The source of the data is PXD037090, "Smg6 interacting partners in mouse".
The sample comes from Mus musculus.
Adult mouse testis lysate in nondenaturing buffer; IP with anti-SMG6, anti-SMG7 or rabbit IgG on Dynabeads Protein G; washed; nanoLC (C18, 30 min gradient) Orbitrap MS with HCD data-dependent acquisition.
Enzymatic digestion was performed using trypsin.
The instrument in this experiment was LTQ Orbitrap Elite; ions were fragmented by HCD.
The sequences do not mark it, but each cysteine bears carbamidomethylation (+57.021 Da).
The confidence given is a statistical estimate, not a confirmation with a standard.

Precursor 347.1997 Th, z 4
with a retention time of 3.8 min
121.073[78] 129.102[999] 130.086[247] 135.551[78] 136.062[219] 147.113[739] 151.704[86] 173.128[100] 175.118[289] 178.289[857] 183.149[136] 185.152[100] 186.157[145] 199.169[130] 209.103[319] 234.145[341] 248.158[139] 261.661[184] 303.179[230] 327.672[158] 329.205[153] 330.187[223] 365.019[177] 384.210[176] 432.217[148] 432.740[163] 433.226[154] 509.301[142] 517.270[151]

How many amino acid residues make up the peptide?
A total of 13 residues.

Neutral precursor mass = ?
Multiplying (m/z − 1.00728) by 4 gives a neutral mass of 1384.770 Da.

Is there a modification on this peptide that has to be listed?
Modifications to report: none.

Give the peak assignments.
{"y1": 147.11, "y5": 517.27, "y6^2+": 327.67, "y7^2+": 384.21, "y8^2+": 432.74, "b2": 209.10, "b5^2+": 261.66, "y1-18": 129.10, "y1-17": 130.09}

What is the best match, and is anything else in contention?
HAGKKPLHGGQQK - almost certain

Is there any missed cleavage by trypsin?
1, located after K4.

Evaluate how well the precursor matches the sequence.
Taking 347.1995 as the calculated m/z, the error equals +0.7 ppm.

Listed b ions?
b2 and b5.